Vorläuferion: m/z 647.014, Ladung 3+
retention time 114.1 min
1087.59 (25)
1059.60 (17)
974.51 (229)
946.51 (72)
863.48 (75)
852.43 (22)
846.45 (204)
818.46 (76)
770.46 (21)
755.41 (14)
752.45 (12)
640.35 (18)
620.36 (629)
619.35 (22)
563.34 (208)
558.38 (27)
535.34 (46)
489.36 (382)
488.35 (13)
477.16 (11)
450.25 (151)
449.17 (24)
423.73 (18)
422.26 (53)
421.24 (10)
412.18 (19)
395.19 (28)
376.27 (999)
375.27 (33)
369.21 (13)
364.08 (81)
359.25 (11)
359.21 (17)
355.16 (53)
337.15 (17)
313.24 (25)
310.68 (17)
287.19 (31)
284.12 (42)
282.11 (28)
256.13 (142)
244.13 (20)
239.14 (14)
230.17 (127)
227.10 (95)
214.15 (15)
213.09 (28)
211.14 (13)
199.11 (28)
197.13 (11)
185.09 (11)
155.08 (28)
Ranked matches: {"[+229.1629]-GYLGPEQLPDC[+47.9847]LK[+229.1629]": "90%"}
Modified residues: a TMT 6/10/11-plex tag on the N-terminus, trioxidation on C11 and a TMT 6/10/11-plex tag on K13
Calculated monoisotopic mass: 1938.0174 Da
Share of listed intensity explained: 86%
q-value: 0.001
Protein's organism: Homo sapiens
Precursor neutral mass: 1938.020 Da
Ions assigned:
int. GP	155.08
int. PD-CO	185.09
int. PE-CO	199.11
int. LP	211.14
int. PD	213.09
int. PE	227.10
tag ion	230.17
int. GPE	284.12
b(1)+	287.19
int. PEQ-H2O	337.15
int. PEQ	355.16
y(1)-NH3+	359.25
int. PDC[+47.9847]	364.08
y(1)+	376.27
int. GPEQ	412.18
a(2)+	422.26
b(2)+	450.25
int. LPDC[+47.9847]	477.16
y(2)+	489.36
a(3)+	535.34
b(3)+	563.34
b(4)+	620.36
y(3)+	640.35
a(6)+	818.46
b(6)+	846.45
y(5)+	852.43
a(7)+	946.51
b(7)+	974.51
a(8)+	1059.60
b(8)+	1087.59

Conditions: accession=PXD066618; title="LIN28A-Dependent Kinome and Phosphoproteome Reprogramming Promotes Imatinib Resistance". Sample: Homo sapiens. Recorded for this sample: material: cells; medium: IMDM with GlutaMAX and 10% fetal bovine serum; extract: pSer/pThr phosphopeptides (Ti4+-IMAC). Proteolysis was carried out with trypsin. Run on Q Exactive Plus, fragmented with HCD.